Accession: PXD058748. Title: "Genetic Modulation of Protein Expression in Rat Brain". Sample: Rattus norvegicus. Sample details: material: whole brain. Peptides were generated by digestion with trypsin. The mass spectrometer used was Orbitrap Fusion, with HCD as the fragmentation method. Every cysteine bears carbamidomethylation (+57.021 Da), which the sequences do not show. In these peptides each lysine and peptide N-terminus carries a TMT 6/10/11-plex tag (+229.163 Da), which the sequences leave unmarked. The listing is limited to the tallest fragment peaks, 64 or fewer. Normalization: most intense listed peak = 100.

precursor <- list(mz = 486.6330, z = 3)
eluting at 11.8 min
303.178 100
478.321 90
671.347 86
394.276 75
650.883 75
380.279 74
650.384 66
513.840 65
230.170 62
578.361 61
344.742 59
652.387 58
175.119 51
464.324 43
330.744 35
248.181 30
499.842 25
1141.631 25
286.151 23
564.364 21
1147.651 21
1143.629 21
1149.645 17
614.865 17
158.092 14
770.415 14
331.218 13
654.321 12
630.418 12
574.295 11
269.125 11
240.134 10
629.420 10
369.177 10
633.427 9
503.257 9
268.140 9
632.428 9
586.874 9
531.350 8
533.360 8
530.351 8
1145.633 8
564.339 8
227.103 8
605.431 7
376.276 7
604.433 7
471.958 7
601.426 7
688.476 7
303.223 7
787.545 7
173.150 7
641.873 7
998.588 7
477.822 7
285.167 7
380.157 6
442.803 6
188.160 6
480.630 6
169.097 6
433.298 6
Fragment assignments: y2 at 303.178; b5++ at 478.321; y6 at 671.347; b3++ at 394.276; b6++ at 513.840; cleaved tag at 230.170; b7++ at 578.361; b2++ at 344.742; y1 at 175.119; y2-NH3 at 286.151; y1-NH3 at 158.092; y7 at 770.415; b1 at 331.218; y6-NH3 at 654.321; y5 at 574.295; internal PAA at 240.134; internal PAAE at 369.177; y4 at 503.257; y8++ at 564.339; b2 at 688.476; a1 at 303.223; b3 at 787.545; y2-H2O at 285.167; b4++ at 442.803; parent-H2O+++ at 480.630; internal PA at 169.097
Rank 1: TKVPAAEQR - 99%
Mods: only the fixed ones | Molecular formula: C58[13C]8H114N16[15N]2O18 | Calculated mass: 1456.8768 Da | Share of listed intensity explained: 53% | Bond coverage: 8 of 8 | Residues the ladder does not order: none